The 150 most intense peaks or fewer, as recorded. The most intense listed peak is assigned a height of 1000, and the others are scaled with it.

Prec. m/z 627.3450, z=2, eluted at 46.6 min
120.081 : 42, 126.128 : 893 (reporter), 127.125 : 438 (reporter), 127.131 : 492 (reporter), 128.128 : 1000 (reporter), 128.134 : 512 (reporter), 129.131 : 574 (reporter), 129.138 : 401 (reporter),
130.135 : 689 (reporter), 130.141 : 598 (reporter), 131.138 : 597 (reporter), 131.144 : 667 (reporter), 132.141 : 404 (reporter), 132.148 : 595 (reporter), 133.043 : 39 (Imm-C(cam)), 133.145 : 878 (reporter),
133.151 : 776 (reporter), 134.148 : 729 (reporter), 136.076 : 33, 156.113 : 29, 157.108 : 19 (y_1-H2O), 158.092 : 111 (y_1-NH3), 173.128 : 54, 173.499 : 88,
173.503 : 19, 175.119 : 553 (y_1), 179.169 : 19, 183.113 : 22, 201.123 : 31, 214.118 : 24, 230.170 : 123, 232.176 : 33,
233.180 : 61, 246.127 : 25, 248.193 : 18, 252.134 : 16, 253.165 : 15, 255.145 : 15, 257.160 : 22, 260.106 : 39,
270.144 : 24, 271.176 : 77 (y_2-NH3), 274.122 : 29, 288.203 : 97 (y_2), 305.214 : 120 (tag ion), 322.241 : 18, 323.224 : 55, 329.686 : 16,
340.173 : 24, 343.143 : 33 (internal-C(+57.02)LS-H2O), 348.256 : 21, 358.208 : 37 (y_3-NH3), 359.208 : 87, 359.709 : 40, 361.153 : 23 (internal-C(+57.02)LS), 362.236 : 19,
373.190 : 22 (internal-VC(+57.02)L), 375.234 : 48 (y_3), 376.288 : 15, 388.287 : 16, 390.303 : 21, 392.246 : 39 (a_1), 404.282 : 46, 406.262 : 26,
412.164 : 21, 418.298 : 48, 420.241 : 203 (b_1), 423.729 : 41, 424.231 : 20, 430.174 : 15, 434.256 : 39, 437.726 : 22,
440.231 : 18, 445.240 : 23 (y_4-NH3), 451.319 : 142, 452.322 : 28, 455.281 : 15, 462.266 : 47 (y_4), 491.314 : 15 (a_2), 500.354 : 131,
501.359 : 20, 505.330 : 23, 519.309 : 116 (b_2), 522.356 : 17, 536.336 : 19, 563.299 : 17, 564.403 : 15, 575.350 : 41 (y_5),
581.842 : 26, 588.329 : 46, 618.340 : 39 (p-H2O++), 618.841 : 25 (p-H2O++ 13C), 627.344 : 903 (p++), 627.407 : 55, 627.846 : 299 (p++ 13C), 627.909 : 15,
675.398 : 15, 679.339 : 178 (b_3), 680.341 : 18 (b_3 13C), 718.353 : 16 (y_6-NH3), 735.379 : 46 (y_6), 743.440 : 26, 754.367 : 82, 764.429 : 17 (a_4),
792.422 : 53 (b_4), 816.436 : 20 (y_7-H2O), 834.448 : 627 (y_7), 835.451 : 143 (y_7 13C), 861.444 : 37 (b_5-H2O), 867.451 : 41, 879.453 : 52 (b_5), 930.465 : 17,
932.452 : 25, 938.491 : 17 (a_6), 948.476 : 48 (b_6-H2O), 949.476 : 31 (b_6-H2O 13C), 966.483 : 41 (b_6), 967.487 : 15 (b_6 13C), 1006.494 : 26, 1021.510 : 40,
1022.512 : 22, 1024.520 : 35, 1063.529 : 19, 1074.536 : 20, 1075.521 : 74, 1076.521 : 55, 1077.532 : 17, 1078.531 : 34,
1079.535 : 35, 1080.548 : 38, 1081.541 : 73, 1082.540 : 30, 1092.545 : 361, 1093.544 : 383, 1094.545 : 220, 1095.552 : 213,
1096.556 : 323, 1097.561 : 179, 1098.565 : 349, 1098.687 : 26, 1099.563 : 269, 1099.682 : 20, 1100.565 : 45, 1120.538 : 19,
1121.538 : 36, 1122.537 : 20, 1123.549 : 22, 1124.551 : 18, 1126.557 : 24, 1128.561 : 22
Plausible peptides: {"(+304.21)-DVC(+57.02)LSSLR": "99%"}
Precursor mass error: -1.2 ppm | Explained intensity: 73% | Backbone bonds with an ion: 7 of 7 | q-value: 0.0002 | Observed mass: 1252.675 Da | Order not fixed by the main ion series: none

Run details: The sample under study is from Rattus norvegicus. The digest was prepared with trypsin. The spectra come from Orbitrap Fusion, and fragmentation was by HCD.